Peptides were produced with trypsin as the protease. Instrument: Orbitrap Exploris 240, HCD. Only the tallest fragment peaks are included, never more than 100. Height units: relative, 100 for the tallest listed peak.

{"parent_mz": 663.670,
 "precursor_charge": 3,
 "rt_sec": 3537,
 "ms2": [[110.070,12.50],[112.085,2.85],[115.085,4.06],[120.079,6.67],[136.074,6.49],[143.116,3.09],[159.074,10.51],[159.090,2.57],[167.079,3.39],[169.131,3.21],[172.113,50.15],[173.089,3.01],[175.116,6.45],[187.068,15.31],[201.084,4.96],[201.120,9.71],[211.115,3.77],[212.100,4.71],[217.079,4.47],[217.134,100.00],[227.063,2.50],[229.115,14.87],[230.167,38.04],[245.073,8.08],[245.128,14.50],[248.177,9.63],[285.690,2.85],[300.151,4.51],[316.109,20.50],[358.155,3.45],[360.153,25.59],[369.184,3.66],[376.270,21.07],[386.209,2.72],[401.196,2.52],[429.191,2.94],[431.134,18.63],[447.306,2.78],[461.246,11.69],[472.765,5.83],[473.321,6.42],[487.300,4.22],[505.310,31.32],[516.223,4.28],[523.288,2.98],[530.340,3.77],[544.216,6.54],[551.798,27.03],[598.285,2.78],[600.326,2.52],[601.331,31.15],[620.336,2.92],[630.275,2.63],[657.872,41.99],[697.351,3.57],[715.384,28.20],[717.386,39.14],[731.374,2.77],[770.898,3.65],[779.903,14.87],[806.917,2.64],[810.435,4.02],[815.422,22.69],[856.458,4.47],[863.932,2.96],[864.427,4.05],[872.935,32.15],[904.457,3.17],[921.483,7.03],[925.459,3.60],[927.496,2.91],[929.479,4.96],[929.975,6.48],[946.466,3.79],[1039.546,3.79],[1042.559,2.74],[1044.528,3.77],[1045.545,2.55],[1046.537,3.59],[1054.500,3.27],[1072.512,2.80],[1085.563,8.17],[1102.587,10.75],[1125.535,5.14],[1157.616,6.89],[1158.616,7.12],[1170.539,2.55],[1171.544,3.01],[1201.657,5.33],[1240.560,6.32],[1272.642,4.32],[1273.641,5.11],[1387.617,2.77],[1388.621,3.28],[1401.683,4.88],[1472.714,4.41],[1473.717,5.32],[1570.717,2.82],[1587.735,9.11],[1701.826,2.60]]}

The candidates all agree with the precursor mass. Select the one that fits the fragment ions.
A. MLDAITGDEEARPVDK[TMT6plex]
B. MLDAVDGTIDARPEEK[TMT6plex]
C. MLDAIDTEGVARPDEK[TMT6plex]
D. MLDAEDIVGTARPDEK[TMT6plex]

Option D. Ion types: b and y; matched: 7 for A, 8 for B, 12 for C and 18 for D.

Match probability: 0.99
Fragment assignments: imm. R-NH3 at 112.085; internal-GT at 159.074; internal-TA at 173.089; internal-DA at 187.068; internal-AE at 201.084; internal-LD-CO at 201.120; internal-ED-CO at 217.079; a2 at 217.134; internal-ED-H2O at 227.063; internal-LD at 229.115; intact tag at 230.167; internal-ED at 245.073; b2 at 245.128; internal-LDA at 300.151; internal-DAE at 316.109; internal-EDI at 358.155; b3 at 360.153; internal-RPD at 369.184; y1 at 376.270; internal-GTAR at 386.209; internal-LDAE at 429.191; internal-DAED at 431.134; y6++ at 472.765; y2-H2O at 487.300; y2 at 505.310; y7++ at 523.288; y8++ at 551.798; y9++ at 601.331; y3 at 620.336; y10++ at 657.872; y11++ at 715.384; y4 at 717.386; y12-H2O++ at 770.898; y12++ at 779.903; y13-NH3++ at 806.917; y13++ at 815.422; y5-NH3 at 856.458; y14-H2O++ at 863.932; y14-NH3++ at 864.427; y14++ at 872.935; y6-NH3 at 927.496; y15++ at 929.479; y15++ M+1 at 929.975; y8-NH3 at 1085.563; y8 at 1102.587; y9 at 1201.657